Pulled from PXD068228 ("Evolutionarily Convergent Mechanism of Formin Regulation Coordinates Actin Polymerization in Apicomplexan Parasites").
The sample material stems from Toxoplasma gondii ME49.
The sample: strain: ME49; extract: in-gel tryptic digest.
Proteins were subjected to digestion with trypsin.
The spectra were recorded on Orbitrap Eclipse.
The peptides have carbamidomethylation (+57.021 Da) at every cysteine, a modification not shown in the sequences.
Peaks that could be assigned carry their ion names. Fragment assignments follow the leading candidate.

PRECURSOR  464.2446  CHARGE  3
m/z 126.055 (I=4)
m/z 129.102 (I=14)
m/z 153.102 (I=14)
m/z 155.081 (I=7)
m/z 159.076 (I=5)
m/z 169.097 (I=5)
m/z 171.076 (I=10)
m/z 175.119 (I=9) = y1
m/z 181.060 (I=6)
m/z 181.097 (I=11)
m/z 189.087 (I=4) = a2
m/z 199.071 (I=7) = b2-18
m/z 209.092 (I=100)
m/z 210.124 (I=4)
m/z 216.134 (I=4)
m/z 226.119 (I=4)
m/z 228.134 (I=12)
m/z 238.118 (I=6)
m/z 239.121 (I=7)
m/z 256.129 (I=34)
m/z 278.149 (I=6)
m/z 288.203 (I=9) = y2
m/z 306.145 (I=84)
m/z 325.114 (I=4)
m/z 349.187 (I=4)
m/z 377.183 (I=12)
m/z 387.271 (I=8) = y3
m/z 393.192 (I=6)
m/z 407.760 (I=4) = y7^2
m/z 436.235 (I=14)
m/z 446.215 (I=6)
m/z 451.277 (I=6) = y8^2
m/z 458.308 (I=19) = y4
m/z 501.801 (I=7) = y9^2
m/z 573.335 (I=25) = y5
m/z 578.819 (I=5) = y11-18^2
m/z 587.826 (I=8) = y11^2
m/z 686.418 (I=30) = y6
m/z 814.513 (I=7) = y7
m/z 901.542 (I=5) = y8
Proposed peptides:
#1 ESGDTSKLDAVLR [99%]
PTMs: none; Chemical formula: C57H99N17O23; Explained intensity: 29%; Bonds covered: 10 of 12; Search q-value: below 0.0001; Protein: Uncharacterized protein (TGME49_308860, A0A125YYN9); Protein positions: 359-371